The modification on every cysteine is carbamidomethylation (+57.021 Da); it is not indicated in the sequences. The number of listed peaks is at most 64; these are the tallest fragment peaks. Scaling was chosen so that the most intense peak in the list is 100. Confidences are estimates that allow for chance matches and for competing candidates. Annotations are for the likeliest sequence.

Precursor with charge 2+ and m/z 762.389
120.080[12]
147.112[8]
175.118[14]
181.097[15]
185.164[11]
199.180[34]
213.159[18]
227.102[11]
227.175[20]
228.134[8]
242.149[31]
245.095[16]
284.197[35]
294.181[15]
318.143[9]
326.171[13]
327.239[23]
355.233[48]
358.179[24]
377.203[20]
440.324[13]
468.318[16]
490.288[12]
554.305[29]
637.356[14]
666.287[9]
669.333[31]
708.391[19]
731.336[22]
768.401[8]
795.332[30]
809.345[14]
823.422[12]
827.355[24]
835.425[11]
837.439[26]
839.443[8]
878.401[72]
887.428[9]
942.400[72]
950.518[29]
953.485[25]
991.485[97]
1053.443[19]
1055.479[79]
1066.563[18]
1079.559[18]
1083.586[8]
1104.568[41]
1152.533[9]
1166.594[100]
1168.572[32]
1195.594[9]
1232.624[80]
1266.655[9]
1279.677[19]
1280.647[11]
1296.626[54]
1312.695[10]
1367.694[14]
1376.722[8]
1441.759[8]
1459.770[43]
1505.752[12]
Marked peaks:
y1	147.112
y3	377.203
y4	490.288
y5	637.356
y6	708.391
y7	837.439
y8	950.518
y9	1079.559
y10	1166.594
y11	1279.677
y12	1376.722
b2	245.095
b3	358.179
b2-64	181.097
b3-64	294.181
b6-18	669.333
b8-64	823.422
immonium F	120.080
Best candidate: M[Oxidation]PISELEAFLTEK [0.99]
Matched intensity: 25%; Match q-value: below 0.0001; Source protein: Glycine--tRNA ligase (glyQS, P67034); Protein positions: 448-460; Taxon: Staphylococcus aureus; Observed mass: 1522.763 Da

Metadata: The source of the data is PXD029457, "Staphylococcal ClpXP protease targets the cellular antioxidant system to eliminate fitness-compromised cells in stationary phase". The biological material was derived from Staphylococcus aureus. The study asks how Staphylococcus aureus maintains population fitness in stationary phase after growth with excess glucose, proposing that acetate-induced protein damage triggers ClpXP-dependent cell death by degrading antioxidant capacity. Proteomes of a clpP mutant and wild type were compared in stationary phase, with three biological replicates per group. Digestion of the proteins employed trypsin. MS/MS acquired on Orbitrap Fusion Lumos.